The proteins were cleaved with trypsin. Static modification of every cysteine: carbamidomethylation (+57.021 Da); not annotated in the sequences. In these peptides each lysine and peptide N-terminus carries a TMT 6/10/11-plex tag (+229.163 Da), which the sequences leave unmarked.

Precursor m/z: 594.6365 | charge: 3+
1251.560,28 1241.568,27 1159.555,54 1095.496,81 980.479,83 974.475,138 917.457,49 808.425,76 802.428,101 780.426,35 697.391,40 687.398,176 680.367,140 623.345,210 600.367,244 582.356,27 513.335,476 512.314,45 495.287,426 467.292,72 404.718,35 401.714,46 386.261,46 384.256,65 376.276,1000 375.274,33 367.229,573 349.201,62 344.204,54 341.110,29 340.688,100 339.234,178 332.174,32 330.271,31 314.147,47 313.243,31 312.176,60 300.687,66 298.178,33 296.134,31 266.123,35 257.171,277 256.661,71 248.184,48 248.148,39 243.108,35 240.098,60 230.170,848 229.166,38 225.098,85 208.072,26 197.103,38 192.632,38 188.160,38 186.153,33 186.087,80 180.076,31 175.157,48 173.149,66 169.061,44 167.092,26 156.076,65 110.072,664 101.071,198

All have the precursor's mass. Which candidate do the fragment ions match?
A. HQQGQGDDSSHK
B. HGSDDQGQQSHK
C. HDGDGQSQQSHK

Result: A, HQQGQGDDSSHK. The b and y ion matches total 23 for A, 6 for B and 6 for C.

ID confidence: 99%
Assigned peaks: 376.276 [y1], 230.170 [intact tag], 110.072 [H immonium], 367.229 [b1], 513.335 [y2], 495.287 [b2], 257.171 [y2 2+], 600.367 [y3], 623.345 [b3], 101.071 [Q immonium], 339.234 [a1], 687.398 [y4], 680.367 [b4], 974.475 [y7], 802.428 [y5], 340.688 [b4 2+], 225.098 [internal SH], 980.479 [b7], 1095.496 [b8], 186.087 [internal QG], 808.425 [b5], 467.292 [a2], 300.687 [y3 2+], 312.176 [b3 2+], 344.204 [y4 2+], 1159.555 [y9], 917.457 [y6], 314.147 [internal QQG], 401.714 [y5 2+], 248.148 [b2 2+], 197.103 [internal SH-CO], 404.718 [b5 2+], 780.426 [a5], 243.108 [internal GQG], 332.174 [b4-NH3 2+], 1251.560 [b10-H2O], 582.356 [y3-H2O]